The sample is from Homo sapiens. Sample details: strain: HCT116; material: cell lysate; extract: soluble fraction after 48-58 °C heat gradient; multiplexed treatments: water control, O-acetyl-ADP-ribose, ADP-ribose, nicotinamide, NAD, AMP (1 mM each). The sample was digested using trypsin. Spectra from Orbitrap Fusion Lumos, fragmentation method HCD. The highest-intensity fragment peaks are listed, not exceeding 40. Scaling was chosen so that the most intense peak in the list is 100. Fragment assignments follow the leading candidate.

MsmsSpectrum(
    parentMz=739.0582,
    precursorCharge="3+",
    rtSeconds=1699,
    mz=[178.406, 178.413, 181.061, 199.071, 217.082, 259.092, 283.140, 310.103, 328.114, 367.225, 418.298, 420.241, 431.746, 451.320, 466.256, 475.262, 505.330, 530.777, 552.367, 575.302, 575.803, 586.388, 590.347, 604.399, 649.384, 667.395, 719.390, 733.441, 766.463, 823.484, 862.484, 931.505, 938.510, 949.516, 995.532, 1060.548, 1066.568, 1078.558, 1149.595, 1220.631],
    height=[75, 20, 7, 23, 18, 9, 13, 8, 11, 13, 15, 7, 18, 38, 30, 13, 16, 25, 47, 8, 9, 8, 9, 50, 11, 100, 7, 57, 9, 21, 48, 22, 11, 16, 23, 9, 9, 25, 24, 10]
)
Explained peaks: 451.320 y1, 552.367 y2, 667.395 y3, 766.463 y4, 823.484 y5, 938.510 y6, 995.532 y7, 1066.568 y8, 418.298 b1, 505.330 b2, 604.399 b3, 733.441 b4, 862.484 b5, 949.516 b6, 1078.558 b7, 1149.595 b8, 1220.631 b9, 649.384 y3-H2O, 586.388 b3-H2O, 931.505 b6-H2O, 1060.548 b7-H2O, 199.071 int(ES-H2O), 217.082 int(ES), 259.092 int(EE)
Match: [TMTpro]-LSVEESEAAGDGVDTK[TMTpro] [near certain, 99%]
Modifications: a TMTpro tag on the N-terminus and a TMTpro tag on K16; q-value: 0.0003; Protein: Nuclear autoantigenic sperm protein (NASP, P49321); Residues: 427-442; Organism: Homo sapiens; Neutral mass: 2214.153 Da; Order not shown by the fragments: none